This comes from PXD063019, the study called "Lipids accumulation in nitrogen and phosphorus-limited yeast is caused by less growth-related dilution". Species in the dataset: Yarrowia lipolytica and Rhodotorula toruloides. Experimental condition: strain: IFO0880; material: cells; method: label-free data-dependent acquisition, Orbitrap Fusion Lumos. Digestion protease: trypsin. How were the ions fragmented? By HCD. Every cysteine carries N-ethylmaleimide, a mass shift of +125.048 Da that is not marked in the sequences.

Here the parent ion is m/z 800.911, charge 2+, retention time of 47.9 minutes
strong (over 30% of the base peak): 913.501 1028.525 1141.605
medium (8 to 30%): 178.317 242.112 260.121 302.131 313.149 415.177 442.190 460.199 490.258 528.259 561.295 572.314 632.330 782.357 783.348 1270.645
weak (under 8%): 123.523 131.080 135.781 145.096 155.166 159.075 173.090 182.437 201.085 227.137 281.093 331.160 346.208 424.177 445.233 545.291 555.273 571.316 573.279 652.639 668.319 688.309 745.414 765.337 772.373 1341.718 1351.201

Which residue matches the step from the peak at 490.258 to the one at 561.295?
The separation is 71.037, consistent with alanine (A) at residue mass 71.037.

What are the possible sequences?
SATAEIDPALAAGSAGAK
Certainty: secure
Other contenders: none

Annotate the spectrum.
131.080 (a2) | 145.096 (int(AT-CO)) | 159.075 (b2) | 173.090 (int(AT)) | 201.085 (int(AE)) | 242.112 (b3-H2O) | 260.121 (b3) | 302.131 (int(TAE)) | 313.149 (b4-H2O) | 331.160 (b4) | 346.208 (y4) | 442.190 (b5-H2O) | 460.199 (b5) | 490.258 (y6) | 545.291 (a6) | 555.273 (b6-H2O) | 561.295 (y7) | 571.316 (y13++) | 573.279 (b6) | 632.330 (y8) | 688.309 (b7) | 745.414 (y9) | 913.501 (y11) | 1028.525 (y12) | 1141.605 (y13) | 1270.645 (y14)

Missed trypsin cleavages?
There are none.

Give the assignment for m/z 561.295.
m/z: 561.295 | Ion: y7 | Description: the last 7 residues (AGSAGAK), charge 1+

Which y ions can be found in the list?
y4, y6, y7, y8, y9, y11, y12, y13 and y14.